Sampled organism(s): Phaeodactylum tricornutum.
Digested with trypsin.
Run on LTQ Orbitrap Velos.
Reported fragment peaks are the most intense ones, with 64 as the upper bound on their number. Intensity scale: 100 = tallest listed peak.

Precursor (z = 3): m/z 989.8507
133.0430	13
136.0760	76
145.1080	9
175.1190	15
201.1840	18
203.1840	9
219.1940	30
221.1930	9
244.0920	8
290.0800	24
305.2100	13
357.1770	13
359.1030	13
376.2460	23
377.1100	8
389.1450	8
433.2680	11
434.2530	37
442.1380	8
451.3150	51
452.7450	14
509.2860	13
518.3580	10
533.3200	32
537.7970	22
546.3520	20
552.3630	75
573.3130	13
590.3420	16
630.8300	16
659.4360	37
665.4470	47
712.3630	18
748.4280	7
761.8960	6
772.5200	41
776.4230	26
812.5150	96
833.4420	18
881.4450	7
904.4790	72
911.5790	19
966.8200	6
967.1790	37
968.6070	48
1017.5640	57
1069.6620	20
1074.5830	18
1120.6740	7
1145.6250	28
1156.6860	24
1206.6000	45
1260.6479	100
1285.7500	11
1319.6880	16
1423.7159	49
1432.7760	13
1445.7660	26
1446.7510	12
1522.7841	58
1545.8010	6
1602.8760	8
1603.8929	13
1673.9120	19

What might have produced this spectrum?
{"(itraq8)-EVGWGALGADYVC(cam)ESTGVFLTK(itraq8)": "firm, 99%"}

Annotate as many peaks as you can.
- 1260.6479: b10
- 812.5150: y4
- 136.0760: imm. Y
- 552.3630: y2
- 904.4790: b6
- 1522.7841: b12
- 1017.5640: b7
- 451.3150: y1
- 1423.7159: b11
- 968.6070: y6
- 665.4470: y3
- 434.2530: b1
- 533.3200: b2
- 1145.6250: b9
- 776.4230: b4
- 1445.7660: y10
- 1156.6860: y8
- 290.0800: C(cam)E internal
- 1069.6620: y7
- 911.5790: y5
- 833.4420: b5
- 1074.5830: b8
- 590.3420: b3
- 359.1030: C(cam)ES-H2O internal
- 305.2100: tag ion
- 133.0430: imm. C(cam)
- 357.1770: LGAD internal
- 244.0920: GAD internal
- 377.1100: C(cam)ES internal
- 389.1450: VC(cam)E internal
- 748.4280: a4

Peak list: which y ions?
y1, y2, y3, y4, y5, y6, y7, y8 and y10.

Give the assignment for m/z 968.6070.
m/z 968.6070 is identified as y6, representing the last 6 residues (GVFLTK), charge 1+.